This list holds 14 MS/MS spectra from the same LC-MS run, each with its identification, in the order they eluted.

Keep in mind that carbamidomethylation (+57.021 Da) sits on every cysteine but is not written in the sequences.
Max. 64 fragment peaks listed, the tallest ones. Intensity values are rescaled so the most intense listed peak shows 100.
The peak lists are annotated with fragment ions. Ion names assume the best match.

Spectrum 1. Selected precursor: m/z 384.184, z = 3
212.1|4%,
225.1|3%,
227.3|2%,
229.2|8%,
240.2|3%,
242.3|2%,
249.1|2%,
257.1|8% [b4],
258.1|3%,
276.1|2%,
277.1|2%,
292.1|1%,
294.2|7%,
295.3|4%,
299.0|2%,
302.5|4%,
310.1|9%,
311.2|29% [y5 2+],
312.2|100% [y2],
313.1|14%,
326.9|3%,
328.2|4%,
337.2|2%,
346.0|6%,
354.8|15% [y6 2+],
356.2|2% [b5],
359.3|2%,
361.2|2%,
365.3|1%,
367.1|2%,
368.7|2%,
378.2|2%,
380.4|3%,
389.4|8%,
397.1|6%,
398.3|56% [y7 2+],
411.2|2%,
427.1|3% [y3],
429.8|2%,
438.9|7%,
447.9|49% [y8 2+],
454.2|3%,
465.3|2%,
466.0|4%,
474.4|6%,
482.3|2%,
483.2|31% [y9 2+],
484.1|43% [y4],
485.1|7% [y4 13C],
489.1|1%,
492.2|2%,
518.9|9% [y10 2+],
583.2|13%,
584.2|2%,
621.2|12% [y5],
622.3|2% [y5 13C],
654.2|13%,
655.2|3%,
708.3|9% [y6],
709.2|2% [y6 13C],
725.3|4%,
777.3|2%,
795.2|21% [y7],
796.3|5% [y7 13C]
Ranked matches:
- GGAAVSSHGDHR - 0.99
Cleavages seen: 9 of 11
Order not shown by the fragments: H11-R12

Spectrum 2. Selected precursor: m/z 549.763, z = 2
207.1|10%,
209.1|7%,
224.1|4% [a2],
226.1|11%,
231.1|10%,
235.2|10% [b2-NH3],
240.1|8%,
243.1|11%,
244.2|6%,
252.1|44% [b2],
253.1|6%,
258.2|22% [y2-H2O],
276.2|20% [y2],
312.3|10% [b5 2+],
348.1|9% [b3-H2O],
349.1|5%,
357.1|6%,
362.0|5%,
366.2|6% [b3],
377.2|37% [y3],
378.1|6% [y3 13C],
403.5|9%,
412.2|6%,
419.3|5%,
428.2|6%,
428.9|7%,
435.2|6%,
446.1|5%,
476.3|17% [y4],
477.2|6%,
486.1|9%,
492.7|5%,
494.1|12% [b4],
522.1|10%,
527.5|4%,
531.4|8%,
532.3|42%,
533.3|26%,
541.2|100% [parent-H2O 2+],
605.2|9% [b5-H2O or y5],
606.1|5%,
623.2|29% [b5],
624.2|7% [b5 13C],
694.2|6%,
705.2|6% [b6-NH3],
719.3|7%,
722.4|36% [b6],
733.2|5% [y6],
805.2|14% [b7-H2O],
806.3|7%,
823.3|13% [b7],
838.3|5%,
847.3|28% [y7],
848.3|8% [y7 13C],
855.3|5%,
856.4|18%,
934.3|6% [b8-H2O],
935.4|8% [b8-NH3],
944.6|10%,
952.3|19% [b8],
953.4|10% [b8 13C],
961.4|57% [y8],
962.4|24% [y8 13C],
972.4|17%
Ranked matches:
- HNNQEVTEK - 0.99
Cleavages seen: 8 of 8
Order not shown by the fragments: none

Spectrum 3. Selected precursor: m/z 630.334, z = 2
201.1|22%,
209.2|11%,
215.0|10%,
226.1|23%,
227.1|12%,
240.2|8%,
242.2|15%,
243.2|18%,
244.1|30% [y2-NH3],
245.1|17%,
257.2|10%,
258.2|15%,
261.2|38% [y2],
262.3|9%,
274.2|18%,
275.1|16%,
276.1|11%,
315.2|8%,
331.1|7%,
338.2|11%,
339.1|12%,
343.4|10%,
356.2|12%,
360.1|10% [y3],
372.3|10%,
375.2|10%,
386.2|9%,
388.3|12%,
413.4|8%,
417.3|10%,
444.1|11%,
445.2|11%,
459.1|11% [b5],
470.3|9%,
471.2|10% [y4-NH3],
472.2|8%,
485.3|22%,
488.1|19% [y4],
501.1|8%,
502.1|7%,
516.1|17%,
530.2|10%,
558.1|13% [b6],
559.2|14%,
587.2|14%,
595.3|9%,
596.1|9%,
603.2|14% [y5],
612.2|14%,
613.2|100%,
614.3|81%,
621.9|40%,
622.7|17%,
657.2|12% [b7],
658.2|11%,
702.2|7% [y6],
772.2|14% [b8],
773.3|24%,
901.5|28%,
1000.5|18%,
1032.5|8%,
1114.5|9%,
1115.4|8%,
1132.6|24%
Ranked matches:
- KGSGEVVDQVNK - 0.99
Cleavages seen: 6 of 11
Order not shown by the fragments: K1-E5, N11-K12

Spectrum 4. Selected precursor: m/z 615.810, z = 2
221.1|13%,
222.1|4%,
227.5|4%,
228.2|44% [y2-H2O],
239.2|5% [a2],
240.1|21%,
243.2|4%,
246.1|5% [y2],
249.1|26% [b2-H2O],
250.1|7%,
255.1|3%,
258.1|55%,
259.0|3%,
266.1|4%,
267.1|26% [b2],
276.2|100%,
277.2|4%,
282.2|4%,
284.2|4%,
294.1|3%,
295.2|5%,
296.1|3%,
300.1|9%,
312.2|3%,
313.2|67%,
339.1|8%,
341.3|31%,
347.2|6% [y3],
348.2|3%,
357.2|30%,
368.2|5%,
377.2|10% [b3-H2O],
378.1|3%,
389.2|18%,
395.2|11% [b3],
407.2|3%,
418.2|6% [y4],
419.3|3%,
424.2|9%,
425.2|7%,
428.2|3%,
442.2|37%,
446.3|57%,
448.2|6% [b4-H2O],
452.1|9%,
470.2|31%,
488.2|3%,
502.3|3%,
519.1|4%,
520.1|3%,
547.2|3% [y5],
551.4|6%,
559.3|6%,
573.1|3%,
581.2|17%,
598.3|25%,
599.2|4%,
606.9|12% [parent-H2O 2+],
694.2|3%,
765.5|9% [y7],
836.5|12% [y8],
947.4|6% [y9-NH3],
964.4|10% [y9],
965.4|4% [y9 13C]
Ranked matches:
- EHQAAFEATVK - 0.99
Cleavages seen: 7 of 10
Order not shown by the fragments: E1-H2, A5-F6, V10-K11

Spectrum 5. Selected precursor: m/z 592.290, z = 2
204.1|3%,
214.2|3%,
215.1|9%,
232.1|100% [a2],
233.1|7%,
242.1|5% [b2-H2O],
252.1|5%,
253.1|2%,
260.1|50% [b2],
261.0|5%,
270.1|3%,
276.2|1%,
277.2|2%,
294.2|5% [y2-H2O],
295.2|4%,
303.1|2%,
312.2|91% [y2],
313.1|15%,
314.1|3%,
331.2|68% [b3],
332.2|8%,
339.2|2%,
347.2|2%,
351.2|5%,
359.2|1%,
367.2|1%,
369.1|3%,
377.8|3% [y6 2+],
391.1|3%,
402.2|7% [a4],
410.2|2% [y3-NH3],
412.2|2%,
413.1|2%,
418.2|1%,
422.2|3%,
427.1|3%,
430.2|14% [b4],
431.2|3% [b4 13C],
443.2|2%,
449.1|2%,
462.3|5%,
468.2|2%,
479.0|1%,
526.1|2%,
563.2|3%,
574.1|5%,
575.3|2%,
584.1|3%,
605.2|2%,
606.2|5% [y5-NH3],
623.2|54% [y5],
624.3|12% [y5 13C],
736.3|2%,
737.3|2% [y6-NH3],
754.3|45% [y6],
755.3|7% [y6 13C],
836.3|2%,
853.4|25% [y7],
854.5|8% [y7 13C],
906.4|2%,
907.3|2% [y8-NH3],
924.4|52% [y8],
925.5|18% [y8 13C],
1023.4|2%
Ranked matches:
- CVAVMPVDHR - 0.99
Cleavages seen: 5 of 9
Order not shown by the fragments: C1-V2, P6-D8, H9-R10

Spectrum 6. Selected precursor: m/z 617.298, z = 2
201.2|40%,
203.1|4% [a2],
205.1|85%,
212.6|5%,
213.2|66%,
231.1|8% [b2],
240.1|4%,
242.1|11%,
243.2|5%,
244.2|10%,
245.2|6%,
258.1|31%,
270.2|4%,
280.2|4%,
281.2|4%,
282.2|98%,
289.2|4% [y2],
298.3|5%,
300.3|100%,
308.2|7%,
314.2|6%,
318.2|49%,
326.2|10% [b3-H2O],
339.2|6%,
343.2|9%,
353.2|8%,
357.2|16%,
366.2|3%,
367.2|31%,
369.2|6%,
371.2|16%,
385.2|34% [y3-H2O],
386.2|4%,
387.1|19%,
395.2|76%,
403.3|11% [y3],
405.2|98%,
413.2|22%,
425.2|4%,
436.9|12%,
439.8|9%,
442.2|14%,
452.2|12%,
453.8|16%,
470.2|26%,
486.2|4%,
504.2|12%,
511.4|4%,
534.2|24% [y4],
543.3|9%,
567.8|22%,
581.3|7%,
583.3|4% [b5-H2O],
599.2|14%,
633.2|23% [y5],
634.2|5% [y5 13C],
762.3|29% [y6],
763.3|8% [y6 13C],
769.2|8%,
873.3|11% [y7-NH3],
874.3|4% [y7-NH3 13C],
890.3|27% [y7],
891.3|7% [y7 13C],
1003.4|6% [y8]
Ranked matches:
- ETIQEVMNNR - 0.99
Cleavages seen: 7 of 9
Order not shown by the fragments: E1-T2, N9-R10

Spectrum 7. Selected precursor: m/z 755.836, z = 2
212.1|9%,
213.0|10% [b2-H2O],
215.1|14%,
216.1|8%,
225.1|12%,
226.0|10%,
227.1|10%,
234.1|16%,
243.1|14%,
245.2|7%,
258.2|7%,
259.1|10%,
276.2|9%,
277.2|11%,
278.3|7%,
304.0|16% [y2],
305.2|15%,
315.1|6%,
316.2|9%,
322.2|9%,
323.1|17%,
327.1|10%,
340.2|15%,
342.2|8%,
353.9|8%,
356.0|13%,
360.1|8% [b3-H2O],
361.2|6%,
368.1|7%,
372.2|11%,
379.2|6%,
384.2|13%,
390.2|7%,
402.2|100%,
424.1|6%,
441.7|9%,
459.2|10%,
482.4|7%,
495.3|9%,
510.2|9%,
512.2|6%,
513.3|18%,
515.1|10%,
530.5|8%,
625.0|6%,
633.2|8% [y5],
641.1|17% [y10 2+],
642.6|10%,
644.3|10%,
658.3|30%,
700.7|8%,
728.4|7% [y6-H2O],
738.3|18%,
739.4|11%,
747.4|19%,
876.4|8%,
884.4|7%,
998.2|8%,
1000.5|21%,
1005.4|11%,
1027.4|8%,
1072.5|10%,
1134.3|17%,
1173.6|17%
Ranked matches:
- ETFEEEINQSER - 0.90
Cleavages seen: 3 of 11
Order not shown by the fragments: E1-T2, F3-I7, N8-S10, E11-R12

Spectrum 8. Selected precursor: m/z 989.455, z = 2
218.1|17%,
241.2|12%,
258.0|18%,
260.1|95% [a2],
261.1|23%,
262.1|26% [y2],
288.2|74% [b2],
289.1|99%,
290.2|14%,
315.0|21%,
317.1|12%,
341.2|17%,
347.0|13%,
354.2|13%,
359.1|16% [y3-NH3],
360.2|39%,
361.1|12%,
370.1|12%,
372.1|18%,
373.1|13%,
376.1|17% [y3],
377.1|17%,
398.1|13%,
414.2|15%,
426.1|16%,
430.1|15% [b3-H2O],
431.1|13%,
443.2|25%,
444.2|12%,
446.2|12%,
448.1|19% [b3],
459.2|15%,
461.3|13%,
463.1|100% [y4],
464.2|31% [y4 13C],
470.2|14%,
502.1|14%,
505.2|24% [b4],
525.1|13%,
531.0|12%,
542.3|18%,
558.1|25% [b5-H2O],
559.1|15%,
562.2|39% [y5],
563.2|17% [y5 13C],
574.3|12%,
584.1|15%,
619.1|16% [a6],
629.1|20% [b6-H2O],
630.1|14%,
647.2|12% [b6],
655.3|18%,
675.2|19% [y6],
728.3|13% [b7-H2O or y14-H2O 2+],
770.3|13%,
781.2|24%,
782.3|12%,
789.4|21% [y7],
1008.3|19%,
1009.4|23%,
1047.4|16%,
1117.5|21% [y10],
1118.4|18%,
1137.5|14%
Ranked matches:
- TWCGAAVDAEQNLVSNDK - 0.99
Cleavages seen: 11 of 17
Order not shown by the fragments: T1-W2, V7-D8, A9-Q11, D17-K18

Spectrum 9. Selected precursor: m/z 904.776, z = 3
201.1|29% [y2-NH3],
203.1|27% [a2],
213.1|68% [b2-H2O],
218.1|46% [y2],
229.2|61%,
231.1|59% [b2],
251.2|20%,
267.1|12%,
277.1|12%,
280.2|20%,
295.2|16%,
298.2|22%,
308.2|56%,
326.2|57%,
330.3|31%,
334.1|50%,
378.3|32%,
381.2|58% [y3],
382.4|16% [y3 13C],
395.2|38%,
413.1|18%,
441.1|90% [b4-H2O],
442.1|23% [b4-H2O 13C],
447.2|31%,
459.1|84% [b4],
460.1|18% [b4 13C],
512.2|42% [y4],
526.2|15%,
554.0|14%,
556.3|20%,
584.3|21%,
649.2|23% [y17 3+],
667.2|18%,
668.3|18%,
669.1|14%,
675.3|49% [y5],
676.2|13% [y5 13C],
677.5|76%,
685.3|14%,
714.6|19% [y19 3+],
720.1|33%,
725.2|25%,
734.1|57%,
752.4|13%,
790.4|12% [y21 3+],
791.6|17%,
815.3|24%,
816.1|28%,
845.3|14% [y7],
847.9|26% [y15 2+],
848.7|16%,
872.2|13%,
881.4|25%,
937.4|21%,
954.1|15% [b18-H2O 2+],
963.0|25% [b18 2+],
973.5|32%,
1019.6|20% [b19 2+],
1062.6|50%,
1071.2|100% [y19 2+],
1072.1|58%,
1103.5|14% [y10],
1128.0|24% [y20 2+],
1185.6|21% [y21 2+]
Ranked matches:
- ETIDIPVHLHTHDTSGNGIYMYAK - 0.99
Cleavages seen: 13 of 23
Order not shown by the fragments: E1-T2, P6-V7, H8-L9, H10-T14, S15-N17, A23-K24

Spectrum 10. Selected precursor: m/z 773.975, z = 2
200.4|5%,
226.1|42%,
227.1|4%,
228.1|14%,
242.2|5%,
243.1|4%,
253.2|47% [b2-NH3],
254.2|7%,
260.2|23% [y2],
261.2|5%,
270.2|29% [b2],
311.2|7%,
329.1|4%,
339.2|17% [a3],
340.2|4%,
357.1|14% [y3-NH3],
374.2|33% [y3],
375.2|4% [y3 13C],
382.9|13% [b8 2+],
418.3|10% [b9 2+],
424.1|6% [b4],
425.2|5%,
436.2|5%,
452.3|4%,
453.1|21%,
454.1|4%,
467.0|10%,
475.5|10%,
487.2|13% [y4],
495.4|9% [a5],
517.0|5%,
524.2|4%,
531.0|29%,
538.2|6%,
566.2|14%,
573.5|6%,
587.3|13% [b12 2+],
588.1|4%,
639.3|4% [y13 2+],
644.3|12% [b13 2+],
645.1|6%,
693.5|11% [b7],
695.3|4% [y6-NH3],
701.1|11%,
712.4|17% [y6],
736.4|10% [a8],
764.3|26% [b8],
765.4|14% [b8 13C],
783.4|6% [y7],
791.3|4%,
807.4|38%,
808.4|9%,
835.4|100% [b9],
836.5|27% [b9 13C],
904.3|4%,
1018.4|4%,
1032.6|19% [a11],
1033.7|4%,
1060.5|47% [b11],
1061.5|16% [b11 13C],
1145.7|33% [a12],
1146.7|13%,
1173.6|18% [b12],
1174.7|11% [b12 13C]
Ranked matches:
- LRPGVGLAAPQINIK - 0.99
Cleavages seen: 8 of 14
Order not shown by the fragments: L1-R2, P3-G4, V5-L7, P10-Q11, I14-K15

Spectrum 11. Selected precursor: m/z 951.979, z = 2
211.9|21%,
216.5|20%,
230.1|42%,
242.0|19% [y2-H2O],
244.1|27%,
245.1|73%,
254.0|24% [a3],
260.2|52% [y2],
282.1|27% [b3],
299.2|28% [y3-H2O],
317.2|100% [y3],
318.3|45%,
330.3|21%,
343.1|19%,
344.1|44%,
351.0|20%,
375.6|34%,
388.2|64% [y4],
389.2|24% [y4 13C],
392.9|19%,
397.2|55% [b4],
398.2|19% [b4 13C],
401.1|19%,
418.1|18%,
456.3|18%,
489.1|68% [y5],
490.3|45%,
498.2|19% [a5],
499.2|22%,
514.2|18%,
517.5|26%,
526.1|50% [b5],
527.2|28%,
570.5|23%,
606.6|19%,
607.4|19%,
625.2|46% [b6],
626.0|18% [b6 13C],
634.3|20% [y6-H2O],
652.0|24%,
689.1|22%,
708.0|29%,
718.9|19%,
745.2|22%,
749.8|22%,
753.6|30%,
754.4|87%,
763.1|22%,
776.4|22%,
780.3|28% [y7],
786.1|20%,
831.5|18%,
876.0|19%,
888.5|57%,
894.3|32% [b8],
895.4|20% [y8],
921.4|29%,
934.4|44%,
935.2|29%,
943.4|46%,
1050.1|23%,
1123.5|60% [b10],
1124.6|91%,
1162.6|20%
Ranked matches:
- (-17.03)-QAVDEVLRNDQYTAGIK - 0.99
Cleavages seen: 11 of 16
Order not shown by the fragments: Q1-V3, L7-R8, Q11-Y12, I16-K17

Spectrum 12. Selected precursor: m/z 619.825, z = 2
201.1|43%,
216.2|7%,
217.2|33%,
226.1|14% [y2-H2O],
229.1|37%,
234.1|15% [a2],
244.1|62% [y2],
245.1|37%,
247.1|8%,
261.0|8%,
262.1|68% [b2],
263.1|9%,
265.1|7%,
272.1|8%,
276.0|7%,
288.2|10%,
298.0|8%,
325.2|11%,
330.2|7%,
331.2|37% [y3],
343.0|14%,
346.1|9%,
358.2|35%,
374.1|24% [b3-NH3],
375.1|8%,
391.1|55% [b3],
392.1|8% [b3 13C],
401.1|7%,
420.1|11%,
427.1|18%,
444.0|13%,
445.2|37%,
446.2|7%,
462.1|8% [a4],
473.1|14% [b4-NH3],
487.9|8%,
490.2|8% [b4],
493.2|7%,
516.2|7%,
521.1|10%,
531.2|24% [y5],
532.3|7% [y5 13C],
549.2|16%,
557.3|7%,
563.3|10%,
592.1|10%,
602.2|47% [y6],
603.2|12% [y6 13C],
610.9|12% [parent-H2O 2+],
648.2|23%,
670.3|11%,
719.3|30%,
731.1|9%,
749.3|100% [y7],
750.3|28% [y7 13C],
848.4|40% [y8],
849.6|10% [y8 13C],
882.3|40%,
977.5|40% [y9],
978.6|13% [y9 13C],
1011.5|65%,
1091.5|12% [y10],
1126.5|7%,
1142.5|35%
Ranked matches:
- FNEVFASLSPK - 0.99
Cleavages seen: 8 of 10
Order not shown by the fragments: S7-L8, P10-K11

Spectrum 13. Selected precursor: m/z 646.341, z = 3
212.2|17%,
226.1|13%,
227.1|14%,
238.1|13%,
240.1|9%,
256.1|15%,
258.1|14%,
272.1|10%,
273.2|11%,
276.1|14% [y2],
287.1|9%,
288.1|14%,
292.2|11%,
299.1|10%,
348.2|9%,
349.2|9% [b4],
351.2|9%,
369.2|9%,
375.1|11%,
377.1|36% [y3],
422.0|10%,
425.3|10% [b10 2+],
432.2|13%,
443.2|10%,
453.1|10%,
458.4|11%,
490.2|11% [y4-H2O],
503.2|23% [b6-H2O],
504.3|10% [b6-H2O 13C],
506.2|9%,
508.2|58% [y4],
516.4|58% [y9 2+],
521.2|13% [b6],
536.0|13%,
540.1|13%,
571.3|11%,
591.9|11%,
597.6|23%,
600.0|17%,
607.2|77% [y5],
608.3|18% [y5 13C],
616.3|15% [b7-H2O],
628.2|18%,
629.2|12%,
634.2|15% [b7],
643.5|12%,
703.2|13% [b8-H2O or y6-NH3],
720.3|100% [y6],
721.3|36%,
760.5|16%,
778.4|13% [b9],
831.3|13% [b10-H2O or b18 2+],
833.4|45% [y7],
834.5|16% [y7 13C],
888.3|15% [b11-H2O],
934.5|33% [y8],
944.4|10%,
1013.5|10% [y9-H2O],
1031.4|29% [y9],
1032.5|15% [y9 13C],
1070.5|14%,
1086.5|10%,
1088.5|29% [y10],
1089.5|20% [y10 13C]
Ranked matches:
- GAYGTALSGAGPTILVMTEK - 0.99
Cleavages seen: 13 of 19
Order not shown by the fragments: G1-G4, T5-A6, S8-G9, E19-K20

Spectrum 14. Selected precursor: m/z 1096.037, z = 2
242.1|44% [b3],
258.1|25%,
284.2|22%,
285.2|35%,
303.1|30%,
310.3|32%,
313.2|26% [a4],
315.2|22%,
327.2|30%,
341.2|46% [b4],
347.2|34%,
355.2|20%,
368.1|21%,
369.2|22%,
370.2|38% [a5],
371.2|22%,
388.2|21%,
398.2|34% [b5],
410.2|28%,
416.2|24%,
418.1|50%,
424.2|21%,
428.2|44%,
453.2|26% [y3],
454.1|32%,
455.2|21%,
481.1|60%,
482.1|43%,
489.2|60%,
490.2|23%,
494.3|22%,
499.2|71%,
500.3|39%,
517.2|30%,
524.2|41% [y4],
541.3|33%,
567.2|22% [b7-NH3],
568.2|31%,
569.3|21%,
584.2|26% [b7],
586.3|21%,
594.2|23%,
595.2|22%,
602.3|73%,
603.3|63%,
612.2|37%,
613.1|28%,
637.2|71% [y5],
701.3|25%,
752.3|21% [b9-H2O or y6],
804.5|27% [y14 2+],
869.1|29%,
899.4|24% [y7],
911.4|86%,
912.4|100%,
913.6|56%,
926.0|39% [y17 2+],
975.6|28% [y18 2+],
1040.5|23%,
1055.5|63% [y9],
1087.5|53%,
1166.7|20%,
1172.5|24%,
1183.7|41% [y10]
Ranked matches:
- AGLVGADGETHQGVFDIAFMR - 0.99
Cleavages seen: 10 of 20
Order not shown by the fragments: A1-L3, A6-D7, G8-H11, G13-V14, F15-D16, F19-R21

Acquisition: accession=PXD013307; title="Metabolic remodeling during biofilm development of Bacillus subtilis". Sample organism: Bacillus subtilis subsp. subtilis NCIB 3610 = ATCC 6051 = DSM 10. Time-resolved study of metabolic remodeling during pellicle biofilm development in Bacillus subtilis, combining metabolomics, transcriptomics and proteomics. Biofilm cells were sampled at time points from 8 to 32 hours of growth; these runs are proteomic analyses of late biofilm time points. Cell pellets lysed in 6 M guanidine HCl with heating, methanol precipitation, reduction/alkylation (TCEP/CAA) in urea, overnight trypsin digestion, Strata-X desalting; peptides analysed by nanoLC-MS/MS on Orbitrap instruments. Digestion enzyme: trypsin. Fragmented using HCD. Fragment m/z values are accurate only to about 0.5.